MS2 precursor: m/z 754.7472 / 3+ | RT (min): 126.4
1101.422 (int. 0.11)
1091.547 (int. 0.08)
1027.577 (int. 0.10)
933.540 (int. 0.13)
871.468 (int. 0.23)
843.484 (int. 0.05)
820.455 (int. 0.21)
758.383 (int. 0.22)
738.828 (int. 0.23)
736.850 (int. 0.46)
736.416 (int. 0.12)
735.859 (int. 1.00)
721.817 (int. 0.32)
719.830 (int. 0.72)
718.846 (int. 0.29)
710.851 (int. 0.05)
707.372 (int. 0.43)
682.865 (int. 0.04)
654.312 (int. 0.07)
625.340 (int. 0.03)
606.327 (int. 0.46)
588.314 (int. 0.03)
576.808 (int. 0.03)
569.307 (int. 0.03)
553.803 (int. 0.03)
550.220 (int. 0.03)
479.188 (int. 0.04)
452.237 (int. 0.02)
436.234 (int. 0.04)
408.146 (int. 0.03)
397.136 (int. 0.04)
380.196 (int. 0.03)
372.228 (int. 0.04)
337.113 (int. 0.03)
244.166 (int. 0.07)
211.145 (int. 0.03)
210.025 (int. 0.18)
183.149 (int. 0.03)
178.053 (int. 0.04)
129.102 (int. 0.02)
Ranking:
1. VM[Dioxidation]RPLELM[Oxidation]TPLLITPGFTGK [35%]
2. another sequence or form [65%]
Observed mass: 2261.220 Da
Peaks accounted for: y6 (606.327), y7 (707.372), y8 (820.455), y9 (933.540), b6 (758.383), b7 (871.468), b7^2+ (436.234), y1-18 (129.102), y6-18 (588.314)

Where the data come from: The sample is from Chlamydomonas reinhardtii. The sample: material: isolated lipid droplets; treatment: nitrogen starvation; genotype: wild type. Enzyme used for proteolysis: trypsin. Measured on Q Exactive HF.